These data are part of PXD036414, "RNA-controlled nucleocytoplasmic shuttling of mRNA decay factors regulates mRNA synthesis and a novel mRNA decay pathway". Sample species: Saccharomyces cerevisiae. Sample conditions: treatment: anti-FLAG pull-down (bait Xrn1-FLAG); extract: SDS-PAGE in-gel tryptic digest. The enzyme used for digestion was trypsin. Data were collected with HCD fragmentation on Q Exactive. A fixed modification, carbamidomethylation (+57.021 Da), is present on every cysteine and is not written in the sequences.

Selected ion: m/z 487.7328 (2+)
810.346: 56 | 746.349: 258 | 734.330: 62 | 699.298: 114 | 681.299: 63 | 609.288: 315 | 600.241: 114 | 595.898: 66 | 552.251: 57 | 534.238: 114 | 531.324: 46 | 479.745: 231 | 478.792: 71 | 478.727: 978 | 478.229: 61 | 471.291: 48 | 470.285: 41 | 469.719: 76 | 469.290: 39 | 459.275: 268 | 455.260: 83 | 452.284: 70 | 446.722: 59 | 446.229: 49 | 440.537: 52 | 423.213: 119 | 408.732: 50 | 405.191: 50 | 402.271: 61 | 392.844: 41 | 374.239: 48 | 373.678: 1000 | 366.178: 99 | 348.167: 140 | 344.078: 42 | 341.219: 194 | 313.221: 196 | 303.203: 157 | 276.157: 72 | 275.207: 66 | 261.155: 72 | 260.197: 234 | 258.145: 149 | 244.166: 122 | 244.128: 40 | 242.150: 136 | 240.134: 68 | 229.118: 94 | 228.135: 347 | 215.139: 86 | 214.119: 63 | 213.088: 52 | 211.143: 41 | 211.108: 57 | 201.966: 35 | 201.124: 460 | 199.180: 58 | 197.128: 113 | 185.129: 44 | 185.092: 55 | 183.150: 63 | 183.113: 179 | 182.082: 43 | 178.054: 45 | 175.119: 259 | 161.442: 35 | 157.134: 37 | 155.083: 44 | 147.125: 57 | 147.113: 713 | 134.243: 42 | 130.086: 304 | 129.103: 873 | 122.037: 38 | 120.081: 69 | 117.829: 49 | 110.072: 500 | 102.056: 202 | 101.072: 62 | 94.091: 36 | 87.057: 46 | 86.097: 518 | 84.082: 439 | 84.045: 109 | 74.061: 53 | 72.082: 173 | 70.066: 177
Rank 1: EVHGEFEK 99%
Mods: none
Chemical formula: C43H63N11O15
Calculated monoisotopic mass: 973.4505 Da
Explained intensity: 56%
Bond coverage: 5 of 7
From protein: V-type proton ATPase catalytic subunit A (VMA1, P17255)
Species: Saccharomyces cerevisiae
Observed mass: 973.451 Da
Order not shown by the fragments: G4-F6
Fragment ions:
373.678  y6²⁺
478.727  p-H2O²⁺
129.103  y1-H2O
147.113  y1
110.072  immonium H
201.124  a2
84.082  immonium K-NH3
609.288  y5
130.086  y1-NH3
746.349  y6
102.056  a1
72.082  immonium V
258.145  y2-H2O
348.167  b3-H2O
423.213  y7²⁺
534.238  b5-H2O
84.045  immonium E-H2O
366.178  b3
229.118  b2
276.157  y2
120.081  immonium F
681.299  b6-H2O
211.108  b2-H2O
810.346  b7-H2O
405.191  b4-H2O